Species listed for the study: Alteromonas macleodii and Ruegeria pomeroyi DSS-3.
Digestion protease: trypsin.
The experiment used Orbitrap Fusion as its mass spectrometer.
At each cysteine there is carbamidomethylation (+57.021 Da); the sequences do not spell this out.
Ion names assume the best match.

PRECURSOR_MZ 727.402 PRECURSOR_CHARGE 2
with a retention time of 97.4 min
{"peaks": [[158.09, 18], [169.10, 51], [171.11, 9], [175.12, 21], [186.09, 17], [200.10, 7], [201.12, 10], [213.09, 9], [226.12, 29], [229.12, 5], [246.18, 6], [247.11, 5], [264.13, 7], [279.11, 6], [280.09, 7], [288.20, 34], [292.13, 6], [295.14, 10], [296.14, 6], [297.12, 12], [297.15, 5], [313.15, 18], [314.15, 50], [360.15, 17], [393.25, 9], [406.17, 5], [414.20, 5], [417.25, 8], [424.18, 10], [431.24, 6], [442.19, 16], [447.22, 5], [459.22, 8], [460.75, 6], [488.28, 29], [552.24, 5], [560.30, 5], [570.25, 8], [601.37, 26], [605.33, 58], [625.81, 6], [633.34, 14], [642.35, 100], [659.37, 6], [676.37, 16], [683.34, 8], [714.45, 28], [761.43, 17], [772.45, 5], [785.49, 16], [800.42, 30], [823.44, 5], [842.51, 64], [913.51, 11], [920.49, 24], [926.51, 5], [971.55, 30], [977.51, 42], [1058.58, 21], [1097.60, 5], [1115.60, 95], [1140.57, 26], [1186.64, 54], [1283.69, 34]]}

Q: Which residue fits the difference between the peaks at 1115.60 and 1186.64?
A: The two peaks differ by 71.04; this matches alanine (A), residue mass 71.04.

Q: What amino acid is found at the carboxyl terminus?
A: Arginine, R.

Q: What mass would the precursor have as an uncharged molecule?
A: 1452.789 Da [(m/z − 1.00728) × 2].

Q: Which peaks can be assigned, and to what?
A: 158.09 y1-NH3, 169.10 internal-PA, 171.11 b2, 175.12 y1, 226.12 internal-PAG, 288.20 y2, 313.15 internal-PAGS, 393.25 y7(2+), 417.25 y3, 442.19 internal-PAGSE, 488.28 y4, 601.37 y5, 633.34 y13-H2O(2+), 642.35 y13(2+), 714.45 y6, 785.49 y7, 842.51 y8, 971.55 y9, 1058.58 y10, 1097.60 y11-H2O, 1115.60 y11, 1186.64 y12, 1283.69 y13

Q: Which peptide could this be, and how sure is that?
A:
* AVPAGSEGALIAELR - 99%

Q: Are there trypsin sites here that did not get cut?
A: No site was missed.